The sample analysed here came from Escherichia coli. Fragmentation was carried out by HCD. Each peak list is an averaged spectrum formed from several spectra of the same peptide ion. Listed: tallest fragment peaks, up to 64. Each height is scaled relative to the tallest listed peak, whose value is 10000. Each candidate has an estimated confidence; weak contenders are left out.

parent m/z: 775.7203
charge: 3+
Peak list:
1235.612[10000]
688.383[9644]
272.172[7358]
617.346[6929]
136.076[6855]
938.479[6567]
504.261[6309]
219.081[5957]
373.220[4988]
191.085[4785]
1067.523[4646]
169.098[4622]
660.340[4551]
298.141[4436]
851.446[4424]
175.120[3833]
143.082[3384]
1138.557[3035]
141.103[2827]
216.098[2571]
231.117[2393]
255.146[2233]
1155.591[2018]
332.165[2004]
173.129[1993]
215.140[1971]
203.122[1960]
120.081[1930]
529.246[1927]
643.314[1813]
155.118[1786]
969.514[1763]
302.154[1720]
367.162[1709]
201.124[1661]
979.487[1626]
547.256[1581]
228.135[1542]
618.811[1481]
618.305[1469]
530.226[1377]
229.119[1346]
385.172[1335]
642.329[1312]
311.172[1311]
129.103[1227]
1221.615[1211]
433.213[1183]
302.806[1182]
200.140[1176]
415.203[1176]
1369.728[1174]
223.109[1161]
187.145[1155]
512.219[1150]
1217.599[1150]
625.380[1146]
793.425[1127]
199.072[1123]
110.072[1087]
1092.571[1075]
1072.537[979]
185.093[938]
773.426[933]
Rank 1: SMITNIIDTTPAESYALMTPR
Confidence in the match: firm
Close rivals: none in contention
Mods: none | Formula: C100H165N25O34S2 | Monoisotopic mass: 2324.1392 Da | Bonds covered: 17 of 20 | Order taken from the database: S1-M2, D8-T10
Ion assignments: y11 at 1235.612; y6 at 688.383; y2 at 272.172; y5 at 617.346; imm Y at 136.076; y8 at 938.479; y4 at 504.261; b2 at 219.081; y3 at 373.220; a2 at 191.085; y9 at 1067.523; internal PA at 169.098; b6 at 660.340; internal PAE at 298.141; y7 at 851.446; y1 at 175.120; y10 at 1138.557; internal PA-CO at 141.103; internal TN at 216.098; y2-NH3 at 255.146; b3 at 332.165; internal IT at 215.140; b5-H2O at 529.246; b6-NH3 at 643.314; internal ID-CO at 201.124; b5 at 547.256; internal NI at 228.135; y11++ iso1 at 618.811; y11++ at 618.305; b5-NH3 at 530.226; internal ID at 229.119; internal PAES at 385.172; b6-H2O at 642.329; b4 at 433.213; internal NI-CO at 200.140; b4-H2O at 415.203; internal IT-CO at 187.145; y11-H2O at 1217.599; b10-H2O at 1072.537; b7 at 773.426